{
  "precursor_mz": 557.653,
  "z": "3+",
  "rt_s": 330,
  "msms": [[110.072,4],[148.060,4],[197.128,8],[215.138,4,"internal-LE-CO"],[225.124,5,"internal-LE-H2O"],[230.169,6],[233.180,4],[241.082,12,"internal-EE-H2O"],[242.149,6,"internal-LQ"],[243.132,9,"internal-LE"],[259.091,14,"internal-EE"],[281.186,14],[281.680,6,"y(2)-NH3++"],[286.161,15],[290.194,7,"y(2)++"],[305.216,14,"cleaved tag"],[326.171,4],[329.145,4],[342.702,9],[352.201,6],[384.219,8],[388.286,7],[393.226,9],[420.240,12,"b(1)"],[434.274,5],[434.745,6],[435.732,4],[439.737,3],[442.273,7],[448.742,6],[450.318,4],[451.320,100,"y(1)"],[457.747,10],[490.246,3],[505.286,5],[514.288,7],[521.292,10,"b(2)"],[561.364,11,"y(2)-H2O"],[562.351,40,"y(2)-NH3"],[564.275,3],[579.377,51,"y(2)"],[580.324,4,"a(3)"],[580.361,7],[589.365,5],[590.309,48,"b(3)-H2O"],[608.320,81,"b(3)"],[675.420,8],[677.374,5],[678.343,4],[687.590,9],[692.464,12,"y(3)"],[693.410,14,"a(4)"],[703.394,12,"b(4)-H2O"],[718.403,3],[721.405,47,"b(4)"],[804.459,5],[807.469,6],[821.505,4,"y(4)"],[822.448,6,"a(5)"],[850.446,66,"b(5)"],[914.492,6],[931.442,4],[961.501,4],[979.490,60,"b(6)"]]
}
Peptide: [+304.2071]-DTSLEELQK[+304.2071]
Confidence in the match: 0.99
Chemical formula: C60[13C]14H125N13[15N]4O25
Explained intensity: 74%
Bonds covered: 8 of 8

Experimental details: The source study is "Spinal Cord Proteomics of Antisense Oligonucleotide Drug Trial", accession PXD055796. The sample was sourced from Homo sapiens. The sample: run type: fraction series; material: spinal cord tissue; extract: high-pH reversed-phase peptide fraction; fraction: 57. Digestion was done with trypsin. Peptides were fragmented with HCD and the spectra were recorded on Orbitrap Astral.